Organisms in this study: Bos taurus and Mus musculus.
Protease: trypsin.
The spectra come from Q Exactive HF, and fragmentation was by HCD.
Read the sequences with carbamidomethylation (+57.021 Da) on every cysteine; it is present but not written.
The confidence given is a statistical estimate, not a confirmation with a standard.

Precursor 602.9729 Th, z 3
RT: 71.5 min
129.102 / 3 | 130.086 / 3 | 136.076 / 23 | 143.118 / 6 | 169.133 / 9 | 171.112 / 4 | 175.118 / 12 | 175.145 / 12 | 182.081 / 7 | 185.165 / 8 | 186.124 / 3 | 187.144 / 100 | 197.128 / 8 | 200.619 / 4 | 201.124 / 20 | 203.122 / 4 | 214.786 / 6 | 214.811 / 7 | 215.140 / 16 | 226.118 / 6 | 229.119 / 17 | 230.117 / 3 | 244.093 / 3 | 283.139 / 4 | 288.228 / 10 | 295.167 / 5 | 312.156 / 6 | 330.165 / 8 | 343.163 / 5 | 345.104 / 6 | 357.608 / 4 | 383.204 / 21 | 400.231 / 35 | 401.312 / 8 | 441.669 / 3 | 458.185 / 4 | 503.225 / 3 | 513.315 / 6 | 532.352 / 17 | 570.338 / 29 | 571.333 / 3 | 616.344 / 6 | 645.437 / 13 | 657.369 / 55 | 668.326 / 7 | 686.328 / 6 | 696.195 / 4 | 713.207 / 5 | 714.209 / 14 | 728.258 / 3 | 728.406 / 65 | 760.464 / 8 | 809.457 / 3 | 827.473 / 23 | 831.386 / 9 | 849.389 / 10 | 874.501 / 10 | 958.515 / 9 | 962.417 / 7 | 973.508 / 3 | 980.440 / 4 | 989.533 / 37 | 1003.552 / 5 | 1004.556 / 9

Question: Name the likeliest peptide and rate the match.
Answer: VETIGDAYMVASGLPQR (almost certain, 99%)

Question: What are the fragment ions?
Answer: 175.118 y1; 400.231 y3; 200.619 y3^2+; 513.315 y4; 570.338 y5; 657.369 y6; 728.406 y7; 827.473 y8; 958.515 y9; 229.119 b2; 330.165 b3; 980.440 b9; 383.204 y3-17; 809.457 y8-18; 312.156 b3-18; 668.326 b7-18; 831.386 b8-18; 201.124 a2; 143.118 internal IG-28; 171.112 internal IG; 187.144 internal TI-28; 197.128 internal TI-18; 215.140 internal TI; 226.118 internal PQ; 244.093 internal GDA; 136.076 immonium Y

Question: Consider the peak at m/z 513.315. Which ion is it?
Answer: Assignment for m/z 513.315: y4, i.e. the last 4 residues (LPQR), charge 1+.